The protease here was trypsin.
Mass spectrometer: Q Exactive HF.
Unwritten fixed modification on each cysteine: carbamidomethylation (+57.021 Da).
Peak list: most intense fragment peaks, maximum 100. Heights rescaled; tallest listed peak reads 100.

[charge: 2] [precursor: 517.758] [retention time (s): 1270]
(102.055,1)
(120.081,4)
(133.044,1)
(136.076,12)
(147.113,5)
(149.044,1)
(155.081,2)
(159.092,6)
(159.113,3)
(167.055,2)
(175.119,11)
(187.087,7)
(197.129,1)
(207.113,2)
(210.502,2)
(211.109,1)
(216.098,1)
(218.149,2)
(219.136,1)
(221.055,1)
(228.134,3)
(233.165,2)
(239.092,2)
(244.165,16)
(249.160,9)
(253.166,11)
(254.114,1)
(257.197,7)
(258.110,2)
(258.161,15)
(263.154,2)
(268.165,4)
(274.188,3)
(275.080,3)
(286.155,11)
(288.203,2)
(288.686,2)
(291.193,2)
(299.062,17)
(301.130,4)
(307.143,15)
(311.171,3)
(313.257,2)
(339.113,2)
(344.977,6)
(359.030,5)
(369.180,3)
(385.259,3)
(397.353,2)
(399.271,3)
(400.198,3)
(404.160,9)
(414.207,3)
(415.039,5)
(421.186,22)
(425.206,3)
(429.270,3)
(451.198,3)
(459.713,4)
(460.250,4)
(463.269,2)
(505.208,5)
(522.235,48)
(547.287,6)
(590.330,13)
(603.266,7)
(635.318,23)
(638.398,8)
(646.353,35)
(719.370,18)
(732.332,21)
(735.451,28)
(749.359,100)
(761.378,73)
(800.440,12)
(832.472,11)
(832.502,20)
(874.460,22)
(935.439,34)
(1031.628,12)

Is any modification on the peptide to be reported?
No, there is none to report.

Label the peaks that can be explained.
147.113 [y1], 307.143 [y2], 421.186 [y3], 522.235 [y4], 635.318 [y5], 749.359 [y6], 935.439 [y7], 286.155 [b2], 400.198 [b3], 404.160 [y3-NH3], 505.208 [y4-NH3], 732.332 [y6-NH3], 459.713 [y7-NH3²⁺], 258.161 [a2], 216.098 [internal TN], 228.134 [internal NL], 275.080 [internal NC], 301.130 [internal WN], 133.044 [imm(C(cam))], 159.092 [imm(W)]

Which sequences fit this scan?
VWNLTNCK
Est. probability: 99%